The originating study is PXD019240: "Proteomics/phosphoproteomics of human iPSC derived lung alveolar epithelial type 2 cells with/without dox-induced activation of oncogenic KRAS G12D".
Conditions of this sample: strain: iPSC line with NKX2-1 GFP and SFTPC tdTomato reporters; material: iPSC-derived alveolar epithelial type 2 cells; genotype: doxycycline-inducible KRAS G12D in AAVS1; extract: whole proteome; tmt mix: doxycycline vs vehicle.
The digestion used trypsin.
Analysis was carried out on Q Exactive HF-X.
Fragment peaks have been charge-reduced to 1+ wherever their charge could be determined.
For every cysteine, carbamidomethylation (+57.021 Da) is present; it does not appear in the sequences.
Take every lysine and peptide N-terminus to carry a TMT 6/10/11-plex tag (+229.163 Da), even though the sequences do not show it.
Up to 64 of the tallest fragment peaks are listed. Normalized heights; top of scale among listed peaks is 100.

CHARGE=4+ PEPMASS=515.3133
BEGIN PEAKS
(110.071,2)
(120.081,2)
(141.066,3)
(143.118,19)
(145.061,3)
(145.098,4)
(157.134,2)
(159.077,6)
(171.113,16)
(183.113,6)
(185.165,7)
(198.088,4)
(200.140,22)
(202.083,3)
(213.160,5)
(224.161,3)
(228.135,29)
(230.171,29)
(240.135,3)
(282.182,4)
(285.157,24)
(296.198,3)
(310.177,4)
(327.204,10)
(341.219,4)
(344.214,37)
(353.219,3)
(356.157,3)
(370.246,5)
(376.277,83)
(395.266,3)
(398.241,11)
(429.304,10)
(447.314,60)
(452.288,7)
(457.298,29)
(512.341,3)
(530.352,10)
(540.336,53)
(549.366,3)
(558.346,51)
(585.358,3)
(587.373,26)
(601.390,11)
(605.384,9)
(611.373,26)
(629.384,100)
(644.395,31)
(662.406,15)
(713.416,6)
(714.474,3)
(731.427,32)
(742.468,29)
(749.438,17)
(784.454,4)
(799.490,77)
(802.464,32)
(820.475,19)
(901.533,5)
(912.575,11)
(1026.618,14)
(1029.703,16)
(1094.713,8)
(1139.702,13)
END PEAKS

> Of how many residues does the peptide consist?
Length: 17 residues.

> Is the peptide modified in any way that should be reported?
Negative.

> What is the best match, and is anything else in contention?
NLTALGLNLVASGGTAK
Chance of being right: 99%

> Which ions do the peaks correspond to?
141.066,internal AS-H2O
143.118,internal LG-CO
145.061,internal SG
159.077,internal AS
171.113,internal LG
185.165,internal LV-CO
200.140,internal LN-CO
202.083,internal SGG
213.160,internal LV
224.161,y2++
228.135,internal LN
230.171,tag ion
285.157,internal GLN
327.204,internal NLV
341.219,internal LNL
344.214,b1+
376.277,y1+
398.241,internal LGLN
429.304,a2+
447.314,y2+
457.298,b2+
530.352,a3+
540.336,b3-H2O+
558.346,b3+
587.373,y4-H2O+
601.390,a4+
605.384,y4+
611.373,b4-H2O+
629.384,b4+
644.395,y5-H2O+
662.406,y5+
714.474,a5+
731.427,y6-H2O+
742.468,b5+
749.438,y6+
799.490,b6+
802.464,y7-H2O+
820.475,y7+
901.533,y8-H2O+
912.575,b7+
1026.618,b8+
1139.702,b9+

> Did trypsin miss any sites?
No, none.

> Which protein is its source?
Bifunctional purine biosynthesis protein ATIC (ATIC, P31939), residues 23 to 39.

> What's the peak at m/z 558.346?
You are looking at b3+ at m/z 558.346, which corresponds to the first 3 residues (NLT), charge 1+.